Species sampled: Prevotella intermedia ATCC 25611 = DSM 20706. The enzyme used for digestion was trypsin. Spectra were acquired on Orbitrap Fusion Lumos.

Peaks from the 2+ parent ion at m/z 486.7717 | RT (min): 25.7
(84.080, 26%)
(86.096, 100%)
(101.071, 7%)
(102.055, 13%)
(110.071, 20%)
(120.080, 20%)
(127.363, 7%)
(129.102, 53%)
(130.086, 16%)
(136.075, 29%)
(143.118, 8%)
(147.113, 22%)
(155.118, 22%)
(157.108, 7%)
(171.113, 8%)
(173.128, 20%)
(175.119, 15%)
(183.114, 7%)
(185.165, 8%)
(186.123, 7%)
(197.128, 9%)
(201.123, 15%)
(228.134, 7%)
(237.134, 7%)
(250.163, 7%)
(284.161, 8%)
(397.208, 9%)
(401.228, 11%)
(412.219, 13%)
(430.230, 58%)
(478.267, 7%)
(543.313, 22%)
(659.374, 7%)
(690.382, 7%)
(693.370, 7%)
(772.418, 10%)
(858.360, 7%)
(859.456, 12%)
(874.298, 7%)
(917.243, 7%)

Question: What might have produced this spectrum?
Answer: {"LSTQLPADK": "high"}

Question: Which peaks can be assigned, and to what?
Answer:
84.08,imm K-NH3
86.10,imm L/I
101.07,imm Q
129.10,y1-H2O
130.09,y1-NH3
147.11,y1
173.13,a2
183.11,b2-H2O
201.12,b2
284.16,b3-H2O
397.21,int. LPAD
412.22,b4-H2O
430.23,b4
543.31,b5
772.42,y7
859.46,y8

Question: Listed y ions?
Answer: y1, y7 and y8.

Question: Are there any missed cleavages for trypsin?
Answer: Count: 0.

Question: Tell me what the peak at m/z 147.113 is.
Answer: m/z 147.113 is due to y1, that is, the last residue (K), charge 1+.